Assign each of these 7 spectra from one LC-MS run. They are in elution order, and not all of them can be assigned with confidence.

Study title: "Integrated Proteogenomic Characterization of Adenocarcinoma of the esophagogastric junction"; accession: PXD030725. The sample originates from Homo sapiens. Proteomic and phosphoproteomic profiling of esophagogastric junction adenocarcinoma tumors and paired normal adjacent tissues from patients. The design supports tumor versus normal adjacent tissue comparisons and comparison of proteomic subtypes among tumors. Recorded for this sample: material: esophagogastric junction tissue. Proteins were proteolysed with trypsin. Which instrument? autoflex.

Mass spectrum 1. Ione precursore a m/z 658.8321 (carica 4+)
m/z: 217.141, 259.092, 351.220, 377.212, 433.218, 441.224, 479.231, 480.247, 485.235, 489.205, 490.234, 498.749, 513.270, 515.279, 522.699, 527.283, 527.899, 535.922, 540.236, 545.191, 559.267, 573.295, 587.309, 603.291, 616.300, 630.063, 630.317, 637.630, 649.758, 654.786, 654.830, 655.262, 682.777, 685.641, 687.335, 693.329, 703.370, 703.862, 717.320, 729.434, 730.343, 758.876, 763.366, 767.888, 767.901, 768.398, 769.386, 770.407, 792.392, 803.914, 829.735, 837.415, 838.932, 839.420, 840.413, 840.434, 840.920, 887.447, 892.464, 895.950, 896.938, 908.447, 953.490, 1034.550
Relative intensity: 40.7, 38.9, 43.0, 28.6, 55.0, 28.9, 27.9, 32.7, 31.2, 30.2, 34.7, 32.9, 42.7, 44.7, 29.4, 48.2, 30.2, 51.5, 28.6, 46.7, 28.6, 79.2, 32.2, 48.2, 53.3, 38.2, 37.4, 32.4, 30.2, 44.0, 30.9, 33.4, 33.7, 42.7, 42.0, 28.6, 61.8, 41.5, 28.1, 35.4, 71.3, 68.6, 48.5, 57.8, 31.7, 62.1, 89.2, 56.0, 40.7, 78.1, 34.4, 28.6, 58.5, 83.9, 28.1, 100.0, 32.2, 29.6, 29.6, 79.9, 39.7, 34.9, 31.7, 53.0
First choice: IQDGSLDLNAAESGVQHKPSAPQGGR
Posterior probability: 90%
Runners-up: none close
Fragment ions:
y10	1034.550
y14²⁺	703.370
y15²⁺	767.888
y17²⁺	838.932
y18²⁺	895.950
y25³⁺	840.413
y11-NH3²⁺	573.295

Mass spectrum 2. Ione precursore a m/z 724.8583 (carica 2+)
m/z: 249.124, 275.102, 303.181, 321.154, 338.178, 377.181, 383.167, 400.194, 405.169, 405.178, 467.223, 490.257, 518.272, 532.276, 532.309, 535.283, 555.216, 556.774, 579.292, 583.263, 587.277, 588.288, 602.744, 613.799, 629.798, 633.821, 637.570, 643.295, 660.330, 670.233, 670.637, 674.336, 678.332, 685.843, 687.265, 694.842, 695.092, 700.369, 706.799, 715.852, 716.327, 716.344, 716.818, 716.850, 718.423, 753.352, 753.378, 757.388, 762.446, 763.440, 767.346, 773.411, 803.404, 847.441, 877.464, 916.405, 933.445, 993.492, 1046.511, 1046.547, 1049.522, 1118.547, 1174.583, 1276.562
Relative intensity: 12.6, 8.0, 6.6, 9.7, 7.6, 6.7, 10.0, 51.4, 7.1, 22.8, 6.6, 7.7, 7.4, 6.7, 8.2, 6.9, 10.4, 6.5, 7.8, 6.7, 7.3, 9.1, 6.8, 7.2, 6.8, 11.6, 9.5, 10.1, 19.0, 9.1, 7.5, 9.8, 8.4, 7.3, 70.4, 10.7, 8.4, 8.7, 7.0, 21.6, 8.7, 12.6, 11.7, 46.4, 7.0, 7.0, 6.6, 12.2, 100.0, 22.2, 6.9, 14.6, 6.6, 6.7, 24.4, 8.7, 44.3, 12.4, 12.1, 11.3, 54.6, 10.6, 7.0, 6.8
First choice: RQN[Deamidated]GDDPLLTYR
Posterior probability: 50%
Runners-up: none close
Fragment ions:
y2	338.178
y6	762.446
y7	877.464
y9	1049.522
b3	400.194
b6	687.265
y2-NH3	321.154
y4-NH3	535.283
b3-NH3	383.167
b5-NH3	555.216
b6-NH3	670.233
parent-H2O²⁺	715.852
parent-NH3²⁺	716.344

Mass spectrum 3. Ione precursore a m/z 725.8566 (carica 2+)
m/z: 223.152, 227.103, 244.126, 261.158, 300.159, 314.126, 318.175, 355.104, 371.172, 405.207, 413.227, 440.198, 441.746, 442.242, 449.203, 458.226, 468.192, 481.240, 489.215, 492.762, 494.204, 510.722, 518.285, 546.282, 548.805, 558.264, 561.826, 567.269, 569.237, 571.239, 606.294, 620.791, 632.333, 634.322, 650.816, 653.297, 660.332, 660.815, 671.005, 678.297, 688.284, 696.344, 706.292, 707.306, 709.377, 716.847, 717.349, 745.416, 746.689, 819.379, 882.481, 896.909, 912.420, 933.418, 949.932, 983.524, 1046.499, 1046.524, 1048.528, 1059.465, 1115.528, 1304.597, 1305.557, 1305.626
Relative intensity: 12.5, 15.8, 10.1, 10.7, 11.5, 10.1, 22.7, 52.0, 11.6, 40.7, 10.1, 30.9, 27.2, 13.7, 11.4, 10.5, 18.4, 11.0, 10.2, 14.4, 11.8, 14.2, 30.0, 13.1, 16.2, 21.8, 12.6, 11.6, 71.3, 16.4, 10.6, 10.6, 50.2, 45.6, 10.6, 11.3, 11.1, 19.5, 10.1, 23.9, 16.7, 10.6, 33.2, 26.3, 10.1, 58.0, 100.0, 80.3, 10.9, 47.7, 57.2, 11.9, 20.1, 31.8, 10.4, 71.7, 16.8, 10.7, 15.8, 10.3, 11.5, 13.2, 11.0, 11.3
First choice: C[Carbamidomethyl]PN[Ammonia-loss]LTHLNLSGNK
Posterior probability: 75%
Runners-up: none close
Fragment ions:
y2	261.158
y3	318.175
y4	405.207
y5	518.285
y6	632.333
y7	745.416
y8	882.481
y8²⁺	441.746
y9	983.524
y10²⁺	548.805
b3	355.104
b4	468.192
b5	569.237
b6	706.292
b7	819.379
b8	933.418
b9	1046.499
b10²⁺	567.269
b12	1304.597
y2-NH3	244.126
b6-H2O	688.284
b10-H2O	1115.528
b10-H2O²⁺	558.264
a6	678.297
parent-H2O²⁺	716.847
parent-NH3²⁺	717.349

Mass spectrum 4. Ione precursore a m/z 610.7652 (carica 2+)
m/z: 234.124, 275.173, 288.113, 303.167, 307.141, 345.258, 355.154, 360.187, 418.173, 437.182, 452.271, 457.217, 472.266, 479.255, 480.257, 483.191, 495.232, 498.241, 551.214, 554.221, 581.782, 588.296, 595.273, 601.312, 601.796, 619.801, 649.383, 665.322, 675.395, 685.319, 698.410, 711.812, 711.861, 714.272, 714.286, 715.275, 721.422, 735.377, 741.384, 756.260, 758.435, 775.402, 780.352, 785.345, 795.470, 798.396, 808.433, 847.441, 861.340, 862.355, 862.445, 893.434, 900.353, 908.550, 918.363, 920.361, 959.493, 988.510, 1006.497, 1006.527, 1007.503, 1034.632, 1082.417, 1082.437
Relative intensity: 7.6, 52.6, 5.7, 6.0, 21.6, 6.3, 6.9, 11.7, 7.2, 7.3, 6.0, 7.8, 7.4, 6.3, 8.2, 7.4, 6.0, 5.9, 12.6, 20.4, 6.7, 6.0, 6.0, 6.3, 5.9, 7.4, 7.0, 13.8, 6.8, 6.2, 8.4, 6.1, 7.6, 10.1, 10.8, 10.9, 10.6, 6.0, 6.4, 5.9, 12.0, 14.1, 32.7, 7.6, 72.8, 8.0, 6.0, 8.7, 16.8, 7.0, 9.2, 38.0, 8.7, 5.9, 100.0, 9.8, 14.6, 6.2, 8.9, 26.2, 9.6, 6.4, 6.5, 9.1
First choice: [Delta:H(2)C(2)]-IYGFYDEC[Carbamidomethyl]K
Posterior probability: 55%
Runners-up: none close
Fragment ions:
y2	307.141
y4	551.214
y5	714.272
y6	861.340
y7	918.363
b2	303.167
b3	360.187
b6	785.345
y3-H2O	418.173
y7-H2O	900.353
a2	275.173

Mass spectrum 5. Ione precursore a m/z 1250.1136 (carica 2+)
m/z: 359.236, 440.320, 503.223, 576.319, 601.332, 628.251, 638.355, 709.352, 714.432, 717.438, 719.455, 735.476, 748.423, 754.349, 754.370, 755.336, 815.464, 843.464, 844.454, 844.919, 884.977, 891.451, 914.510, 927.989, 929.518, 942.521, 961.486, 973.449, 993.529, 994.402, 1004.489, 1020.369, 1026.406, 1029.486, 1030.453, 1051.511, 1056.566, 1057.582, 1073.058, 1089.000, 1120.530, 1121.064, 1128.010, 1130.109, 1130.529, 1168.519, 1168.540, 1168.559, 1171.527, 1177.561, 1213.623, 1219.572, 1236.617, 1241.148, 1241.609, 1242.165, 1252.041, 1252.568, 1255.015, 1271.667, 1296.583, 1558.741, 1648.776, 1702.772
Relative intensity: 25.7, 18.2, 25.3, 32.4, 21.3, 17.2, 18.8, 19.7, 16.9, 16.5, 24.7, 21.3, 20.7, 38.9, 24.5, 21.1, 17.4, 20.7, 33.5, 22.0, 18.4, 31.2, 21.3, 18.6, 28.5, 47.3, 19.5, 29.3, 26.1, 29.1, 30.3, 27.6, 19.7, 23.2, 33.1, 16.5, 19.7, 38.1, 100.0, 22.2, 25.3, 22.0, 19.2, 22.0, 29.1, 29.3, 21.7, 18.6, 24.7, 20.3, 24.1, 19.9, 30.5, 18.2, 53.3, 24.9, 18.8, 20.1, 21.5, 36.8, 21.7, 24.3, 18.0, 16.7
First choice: PLIVQYEVNFQDGIDC[Carbamidomethyl]GGAYIK
Posterior probability: 45%
Runners-up: PLIVQYEVNFQNGIEC[Carbamidomethyl]GGAYVK selected as M+1, probability 20%
The evidence is split between these peptides.
Fragment ions for the leading candidate:
y11	1168.540
y12	1296.583
b6	714.432
b7	843.464
b8	942.521
b9	1056.566
y18-NH3²⁺	1030.453
a7	815.464
parent-NH3²⁺	1241.609

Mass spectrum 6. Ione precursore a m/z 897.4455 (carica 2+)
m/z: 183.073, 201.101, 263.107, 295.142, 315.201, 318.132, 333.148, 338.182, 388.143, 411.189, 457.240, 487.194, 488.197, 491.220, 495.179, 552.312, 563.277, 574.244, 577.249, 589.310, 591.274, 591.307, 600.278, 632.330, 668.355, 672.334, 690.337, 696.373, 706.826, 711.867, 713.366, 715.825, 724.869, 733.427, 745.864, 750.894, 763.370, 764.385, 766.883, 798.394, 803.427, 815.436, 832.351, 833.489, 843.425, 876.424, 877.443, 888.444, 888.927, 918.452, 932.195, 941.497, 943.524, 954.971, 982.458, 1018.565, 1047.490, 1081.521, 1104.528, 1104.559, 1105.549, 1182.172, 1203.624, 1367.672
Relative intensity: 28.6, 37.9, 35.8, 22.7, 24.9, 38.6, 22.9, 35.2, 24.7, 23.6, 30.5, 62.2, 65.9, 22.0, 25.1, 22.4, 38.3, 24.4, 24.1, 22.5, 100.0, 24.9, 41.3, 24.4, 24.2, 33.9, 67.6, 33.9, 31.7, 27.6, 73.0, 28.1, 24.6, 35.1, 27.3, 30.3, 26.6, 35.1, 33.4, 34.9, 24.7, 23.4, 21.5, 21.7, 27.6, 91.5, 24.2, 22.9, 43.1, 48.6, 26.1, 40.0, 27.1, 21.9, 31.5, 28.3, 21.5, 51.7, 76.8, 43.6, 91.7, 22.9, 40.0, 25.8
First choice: AQLDYVDLYLIHSPM[Oxidation]
Posterior probability: 60%
Runners-up: AQLDYVDLYLIHSP[Oxidation]M, probability 35%
The site of the modification is ambiguous.
Fragment ions for the leading candidate:
y2	263.107
y4	487.194
y5	600.278
y6	713.366
y7	876.424
y9	1104.528
y10	1203.624
b5	591.274
b6	690.337
b8	918.452
b9	1081.521
b2-NH3	183.073
b4-NH3	411.189
b5-NH3	574.244
b6-H2O	672.334
a5	563.277
parent-H2O²⁺	888.444
parent-NH3²⁺	888.927
internal IHS	338.182

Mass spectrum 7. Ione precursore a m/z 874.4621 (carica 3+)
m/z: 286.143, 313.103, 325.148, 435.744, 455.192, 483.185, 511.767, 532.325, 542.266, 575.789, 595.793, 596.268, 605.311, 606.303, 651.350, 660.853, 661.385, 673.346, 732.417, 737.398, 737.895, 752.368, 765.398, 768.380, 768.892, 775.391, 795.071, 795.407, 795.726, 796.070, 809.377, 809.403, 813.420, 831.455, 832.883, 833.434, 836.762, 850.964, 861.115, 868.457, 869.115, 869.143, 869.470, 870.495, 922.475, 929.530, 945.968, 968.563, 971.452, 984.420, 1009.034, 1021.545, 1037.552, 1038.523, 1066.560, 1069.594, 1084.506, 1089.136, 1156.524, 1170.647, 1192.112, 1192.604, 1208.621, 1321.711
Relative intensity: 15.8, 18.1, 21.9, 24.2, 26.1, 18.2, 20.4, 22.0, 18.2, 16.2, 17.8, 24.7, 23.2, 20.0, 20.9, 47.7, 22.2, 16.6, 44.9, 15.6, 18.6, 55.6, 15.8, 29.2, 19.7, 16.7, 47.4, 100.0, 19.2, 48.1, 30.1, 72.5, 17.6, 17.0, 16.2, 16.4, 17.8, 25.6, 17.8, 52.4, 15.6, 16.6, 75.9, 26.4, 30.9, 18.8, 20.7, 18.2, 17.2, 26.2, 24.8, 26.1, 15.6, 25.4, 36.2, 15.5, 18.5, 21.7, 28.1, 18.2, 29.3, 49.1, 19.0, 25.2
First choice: [Delta:H(2)C(2)]-VIHDNFGIVEGLMTTVHAITATQK
Posterior probability: 70%
Runners-up: none close
Fragment ions:
y6	661.385
y7	732.417
y8	869.470
y9	968.563
y10	1069.594
y11	1170.647
y12²⁺	651.350
y19²⁺	1009.034
y22²⁺	1192.112
y22³⁺	795.071
b5	605.311
b6	752.368
b7	809.403
b8	922.475
b9	1021.545
b10²⁺	575.789
b12²⁺	660.853
b19²⁺	1037.552
b11-NH3²⁺	595.793
b14-NH3²⁺	768.380
parent-H2O³⁺	868.457
y22³⁺ 13C	795.407
y22²⁺ 13C	1192.604